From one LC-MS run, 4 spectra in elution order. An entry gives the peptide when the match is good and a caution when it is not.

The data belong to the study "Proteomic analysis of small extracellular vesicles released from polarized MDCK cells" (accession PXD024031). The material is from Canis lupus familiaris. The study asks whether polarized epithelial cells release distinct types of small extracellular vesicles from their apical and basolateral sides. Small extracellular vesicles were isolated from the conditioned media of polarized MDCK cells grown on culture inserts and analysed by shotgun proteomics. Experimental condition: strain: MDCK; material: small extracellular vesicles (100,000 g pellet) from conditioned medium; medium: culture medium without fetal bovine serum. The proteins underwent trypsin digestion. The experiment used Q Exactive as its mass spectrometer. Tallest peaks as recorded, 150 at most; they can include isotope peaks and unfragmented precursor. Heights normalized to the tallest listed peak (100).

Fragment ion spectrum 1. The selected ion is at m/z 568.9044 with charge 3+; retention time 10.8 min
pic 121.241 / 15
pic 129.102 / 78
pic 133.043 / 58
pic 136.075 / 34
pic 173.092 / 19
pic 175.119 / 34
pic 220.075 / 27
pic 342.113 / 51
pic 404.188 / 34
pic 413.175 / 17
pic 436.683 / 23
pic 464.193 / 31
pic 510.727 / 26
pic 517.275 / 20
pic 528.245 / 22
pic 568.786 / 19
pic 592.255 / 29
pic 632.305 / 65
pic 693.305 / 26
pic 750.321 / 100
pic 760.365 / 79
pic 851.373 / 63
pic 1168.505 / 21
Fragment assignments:
mz,ion
133.043,a1
136.075,Imm-Y
175.119,y1
220.075,a2
464.193,y3
592.255,y4
693.305,y5
750.321,y6
851.373,y7
1168.505,y10
Candidate sequences: {"C[+57.0215]SC[+57.0215]KPGYTGTQC[+57.0215]ER via the M+1 peak": "near certain"}

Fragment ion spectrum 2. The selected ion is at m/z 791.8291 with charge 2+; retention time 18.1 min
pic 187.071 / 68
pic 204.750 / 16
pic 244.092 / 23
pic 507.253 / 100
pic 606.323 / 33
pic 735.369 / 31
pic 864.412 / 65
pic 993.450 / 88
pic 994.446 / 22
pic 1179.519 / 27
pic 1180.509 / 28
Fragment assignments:
mz,ion
187.071,internal GE
244.092,internal GEG
507.253,y5
606.323,y6
735.369,y7
864.412,y8
993.450,y9
994.446,y9 isotope
1179.519,y11
Candidate sequences: {"ESGEGEEEEVGSTSR via the M+1 peak": "very likely"}

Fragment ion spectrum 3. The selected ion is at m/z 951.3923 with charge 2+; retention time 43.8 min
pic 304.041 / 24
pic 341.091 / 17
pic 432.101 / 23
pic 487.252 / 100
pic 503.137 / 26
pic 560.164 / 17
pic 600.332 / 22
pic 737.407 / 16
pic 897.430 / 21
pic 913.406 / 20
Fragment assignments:
mz,ion
304.041,b2
432.101,b3
487.252,y4
503.137,b4
560.164,b5
600.332,y5
737.407,y6
897.430,y7
Candidate sequences: {"C[+39.9949]C[+57.0215]QAGC[+57.0215]ATIC[+57.0215]HLPNEK": "very likely"}

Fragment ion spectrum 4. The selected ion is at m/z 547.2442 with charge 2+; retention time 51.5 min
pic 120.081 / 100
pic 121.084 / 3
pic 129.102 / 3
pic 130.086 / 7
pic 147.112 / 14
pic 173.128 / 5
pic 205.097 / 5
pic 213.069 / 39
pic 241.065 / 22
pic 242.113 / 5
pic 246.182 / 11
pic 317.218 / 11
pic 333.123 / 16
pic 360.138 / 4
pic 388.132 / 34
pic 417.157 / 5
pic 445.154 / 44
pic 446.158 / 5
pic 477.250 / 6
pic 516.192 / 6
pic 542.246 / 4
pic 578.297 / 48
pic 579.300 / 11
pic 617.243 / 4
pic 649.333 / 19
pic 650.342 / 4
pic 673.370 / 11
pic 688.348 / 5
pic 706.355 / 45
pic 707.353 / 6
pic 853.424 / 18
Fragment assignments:
mz,ion
120.081,Imm-F
121.084,Imm-F isotope
129.102,y1-H2O
130.086,y1-NH3
147.112,y1
205.097,internal FG
213.069,a2
241.065,b2
246.182,y2
317.218,y3
333.123,internal ATC[+57.0215]
360.138,a3
388.132,b3
417.157,a4
445.154,b4
446.158,b4 isotope
477.250,y4
516.192,b5
578.297,y5
579.300,y5 isotope
617.243,b6
649.333,y6
650.342,y6 isotope
688.348,y7-H2O
706.355,y7
707.353,y7 isotope
853.424,y8
Candidate sequences: {"C[+39.9949]PFGATC[+57.0215]AVK": "likely"}